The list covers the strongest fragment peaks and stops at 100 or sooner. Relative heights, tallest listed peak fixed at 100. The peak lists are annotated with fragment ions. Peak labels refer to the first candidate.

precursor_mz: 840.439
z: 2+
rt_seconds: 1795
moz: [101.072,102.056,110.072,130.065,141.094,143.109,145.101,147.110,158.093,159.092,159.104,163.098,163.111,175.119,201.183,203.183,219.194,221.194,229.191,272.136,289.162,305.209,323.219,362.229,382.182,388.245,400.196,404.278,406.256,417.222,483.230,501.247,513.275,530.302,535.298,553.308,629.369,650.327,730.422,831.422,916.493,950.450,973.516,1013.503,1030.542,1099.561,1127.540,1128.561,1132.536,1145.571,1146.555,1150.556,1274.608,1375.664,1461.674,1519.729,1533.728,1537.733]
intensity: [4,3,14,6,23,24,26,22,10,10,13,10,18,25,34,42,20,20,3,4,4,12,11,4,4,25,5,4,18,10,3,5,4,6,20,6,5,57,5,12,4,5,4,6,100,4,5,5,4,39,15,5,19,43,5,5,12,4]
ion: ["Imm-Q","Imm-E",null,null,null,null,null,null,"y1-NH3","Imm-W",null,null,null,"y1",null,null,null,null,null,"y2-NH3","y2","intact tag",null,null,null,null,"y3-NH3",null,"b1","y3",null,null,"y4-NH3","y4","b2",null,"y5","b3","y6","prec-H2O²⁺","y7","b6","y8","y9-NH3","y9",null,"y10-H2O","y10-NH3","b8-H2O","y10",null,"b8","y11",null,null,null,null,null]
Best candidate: (+304.21)-TEN(+0.98)GGWTVIQNR 99%
Modifications: an iTRAQ 8-plex tag on the N-terminus and deamidation on N3 | Elemental formula: C65[13C]7H114N21[15N]O24 | Calculated mass: 1678.8582 Da | Bonds covered: 11 of 11 | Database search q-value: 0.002 | Measured neutral mass: 1678.863 Da | Order taken from the database: none

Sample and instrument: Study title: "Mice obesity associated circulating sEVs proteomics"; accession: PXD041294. Sample conditions: organism: Mus musculus; strain: C57BL/6; material: circulating small extracellular vesicles from blood; extract: ultracentrifugation-purified small extracellular vesicles, tryptic peptides; diet: control diet and high fat diet samples mixed (iTRAQ). Digestion: trypsin. These spectra were measured on Q Exactive.